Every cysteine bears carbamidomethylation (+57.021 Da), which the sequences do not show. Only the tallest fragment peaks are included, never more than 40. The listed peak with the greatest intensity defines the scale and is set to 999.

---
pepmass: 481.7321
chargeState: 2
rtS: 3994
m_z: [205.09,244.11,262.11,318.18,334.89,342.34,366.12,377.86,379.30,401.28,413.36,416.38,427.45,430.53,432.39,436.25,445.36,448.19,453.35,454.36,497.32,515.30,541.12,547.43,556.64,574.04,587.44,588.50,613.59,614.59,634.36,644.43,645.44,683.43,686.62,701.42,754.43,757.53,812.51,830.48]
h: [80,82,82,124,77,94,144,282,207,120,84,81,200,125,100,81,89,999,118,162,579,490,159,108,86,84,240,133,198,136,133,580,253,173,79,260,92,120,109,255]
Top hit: NTISVWEN
Certainty: 98%
Chemical formula: C42H63N11O15
Calculated monoisotopic mass: 961.4505 Da
Cleavages seen: 5 of 7
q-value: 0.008
Taxon: Mesomycoplasma hyopneumoniae
Precursor neutral mass: 961.450 Da
Order taken from the database: N1-I3
Ions assigned: 262.11 (y2), 448.19 (y3), 547.43 (y4), 634.36 (y5), 416.38 (b4), 515.30 (b5), 701.42 (b6), 830.48 (b7), 244.11 (y2-H2O), 497.32 (b5-H2O), 683.43 (b6-H2O), 812.51 (b7-H2O)

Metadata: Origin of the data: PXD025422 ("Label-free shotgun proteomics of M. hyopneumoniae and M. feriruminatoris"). The study's record names Mesomycoplasma hyopneumoniae 232 and Mycoplasma feriruminatoris. Sample details: strain: 232; material: cells; medium: Hayflick medium without glucose with 0.5% sodium pyruvate; time: 48 h growth. Proteins were subjected to digestion with trypsin. MS/MS on LTQ Orbitrap Velos, fragmentation by CID. The fragment scans are low resolution (about ±0.5 m/z).